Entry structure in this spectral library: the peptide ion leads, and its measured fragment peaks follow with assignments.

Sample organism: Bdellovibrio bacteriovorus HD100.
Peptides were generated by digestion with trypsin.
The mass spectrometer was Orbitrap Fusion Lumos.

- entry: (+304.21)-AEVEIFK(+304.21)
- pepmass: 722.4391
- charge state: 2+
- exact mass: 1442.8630
|mass/charge|I(rel)|assignment|
|---|---|---|
|226.8216|100||
|230.1698|20||
|233.1808|12||
|278.0229|6||
|305.2129|26|whole tag|
|348.2547|10|a_1|
|351.8594|6||
|376.2514|22|b_1|
|388.2884|15||
|420.2419|11||
|451.3197|47|y_1|
|477.0359|6||
|486.1486|7||
|505.2920|33|b_2|
|550.3872|7||
|565.3631|8||
|581.6033|5||
|598.3869|34|y_2|
|604.3614|19|b_3|
|607.2838|12||
|651.3538|11||
|658.3481|8||
|668.8918|9||
|676.3510|7||
|682.3386|11||
|694.3978|17||
|695.3077|7||
|711.4699|14|y_3|
|733.4001|50|b_4|
|745.3278|7||
|761.4304|10||
|762.4317|17||
|796.3204|7||
|803.4435|7||
|826.7659|6||
|840.5121|18|y_4|
|846.4860|42|b_5|
|848.4838|8||
|939.5811|12|y_5|
|993.5556|15|b_6|
|1024.5227|13||
|1068.6293|11|y_6|
|1139.6603|7||
|1281.7454|7||
|1282.7638|38||
|1284.7507|12||
|1286.7538|71||
|1287.6129|9||
|1289.7645|8||
|1405.7965|8||
|1406.7426|6||
|1456.0905|7||
Certainty: 99%

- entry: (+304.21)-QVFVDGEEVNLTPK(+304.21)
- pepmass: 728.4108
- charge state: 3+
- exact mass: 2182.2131
|mass/charge|I(rel)|assignment|
|---|---|---|
|211.1069|2||
|214.1175|3|int. VN|
|215.1013|2|int. VD|
|226.8104|4||
|226.8262|14||
|228.1328|3|int. NL|
|230.1685|2||
|259.0914|4|int. EE|
|272.1225|3|int. VDG|
|274.6888|10|y_2++|
|302.0974|8|int. DGE|
|305.2124|3|whole tag|
|316.1119|4|int. GEE|
|325.1488|2||
|325.2122|2|y_3++|
|329.1799|3|int. NLT|
|340.2075|7||
|362.1693|3|int. FVD|
|388.2865|4||
|389.7411|10||
|401.1649|2|int. VDGE|
|405.2760|2|a_1|
|431.1387|5|int. DGEE|
|433.2710|12|b_1|
|447.2554|2||
|450.3133|2||
|451.3179|20|y_1|
|475.7646|8||
|504.3418|3|a_2|
|512.1939|2||
|530.2063|2||
|531.3320|1||
|532.3394|25|b_2|
|540.2852|3||
|547.3674|8||
|548.3705|100|y_2|
|604.8029|3||
|605.3871|1||
|631.4062|4|y_3-H2O|
|649.4179|22|y_3|
|651.4127|2|a_3|
|677.3411|4||
|678.4055|2||
|679.4071|38|b_3|
|744.4874|1|y_4-H2O|
|750.4796|2|a_4|
|762.5040|5|y_4|
|767.9025|5||
|777.4760|2||
|778.4755|34|b_4|
|841.4914|1||
|876.5465|5|y_5|
|893.5027|21|b_5|
|921.4560|1||
|950.5252|10|b_6|
|975.6185|1|y_6|
|1022.4943|2||
|1051.5721|2|a_7|
|1061.5509|1|b_7-H2O|
|1079.4344|2||
|1079.5656|17|b_7|
|1180.6119|2|a_8|
|1190.5944|1|b_8-H2O|
|1207.5996|1||
|1208.6062|22|b_8|
|1279.6810|1|a_9|
|1282.6049|1||
|1283.6152|2||
|1294.6110|3||
|1298.6311|3||
|1299.6366|7||
|1300.6331|13||
|1307.6818|5|b_9|
|1328.6183|1||
|1421.7158|3|b_10|
Certainty: 99%

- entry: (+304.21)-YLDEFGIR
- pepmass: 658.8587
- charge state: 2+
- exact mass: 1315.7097
|mass/charge|I(rel)|assignment|
|---|---|---|
|175.1186|26|y_1|
|210.9997|3||
|224.5573|3||
|226.8183|63||
|226.8336|8||
|230.1697|7||
|233.1806|3||
|271.1772|4|y_2-NH3|
|288.2018|5|y_2|
|305.2144|11|whole tag|
|312.1645|2||
|328.1973|9|y_3-NH3|
|330.1871|3||
|345.2238|4|y_3|
|396.2119|6||
|398.2523|3||
|404.2816|8||
|415.7193|6||
|424.7249|24||
|440.2818|9|a_1|
|440.7439|5||
|451.3192|14||
|468.2771|13|b_1|
|475.2632|5|y_4-NH3|
|482.7932|4||
|492.2917|40|y_4|
|548.3353|5||
|550.3881|4||
|581.3599|5|b_2|
|621.2697|4||
|621.3342|82|y_5|
|637.4182|7||
|649.8589|4|p-H2O++|
|677.3765|12||
|696.3876|33|b_3|
|703.4097|4||
|728.3376|6||
|736.3591|8|y_6|
|745.3254|7||
|791.4200|6||
|797.4340|5|a_4|
|825.4303|27|b_4|
|830.4265|4||
|848.4410|43||
|866.4738|3||
|901.8264|3||
|924.4547|5||
|961.5260|6||
|972.4971|7|b_5|
|995.5121|6||
|1012.4973|9||
|1029.5181|26|b_6|
|1084.5485|5||
|1087.5524|8||
|1090.5703|9||
|1138.5508|24||
|1141.5652|8||
|1144.5742|12||
|1155.5789|100||
|1159.5906|67||
|1161.5952|75||
Certainty: 99%

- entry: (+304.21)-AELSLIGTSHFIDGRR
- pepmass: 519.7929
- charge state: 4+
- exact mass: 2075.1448
|mass/charge|I(rel)|assignment|
|---|---|---|
|120.0806|38|immonium F|
|136.0755|62||
|149.0446|16||
|167.0552|25||
|175.1185|15|y_1|
|205.0968|11||
|223.0626|5||
|225.0431|5||
|226.8218|56||
|230.1698|8||
|239.0949|9||
|281.0507|16||
|299.0612|89||
|300.0618|100||
|305.2143|12|whole tag|
|322.1865|12||
|344.9758|17||
|345.9754|25||
|356.0692|17||
|359.0276|18||
|360.0283|36||
|376.2504|14|b_1|
|388.2396|15|y_3|
|400.2309|8||
|415.0362|15||
|416.0363|42||
|418.2970|13||
|420.2416|15||
|449.2671|49||
|451.3199|28||
|492.3099|92||
|493.2916|12||
|497.2813|23||
|505.2935|53|b_2|
|564.2892|15|y_10-H2O++|
|564.7826|14|y_10-NH3++|
|566.3426|10||
|573.2931|68|y_10++|
|589.3041|9||
|606.3846|25||
|607.3792|34||
|618.3762|24|b_3|
|629.8353|42|y_11++|
|680.3566|13||
|686.8750|13||
|687.3971|31|b_4-H2O|
|694.4389|10||
|695.4379|10||
|705.4127|29|b_4|
|706.4544|41||
|717.4438|5||
|721.3284|34||
|729.8915|7|y_13++|
|730.3953|11|y_13++ isotope|
|745.3946|5||
|746.3988|6|y_6-NH3|
|758.3450|5||
|800.4820|5|b_5-H2O|
|818.3965|5||
|818.4946|13|b_5|
|854.3845|8||
|875.3931|26||
|875.4838|9||
|876.4092|9||
|882.5039|8||
|883.5121|13||
|1084.5573|3||
|1155.8976|3||
Certainty: 99%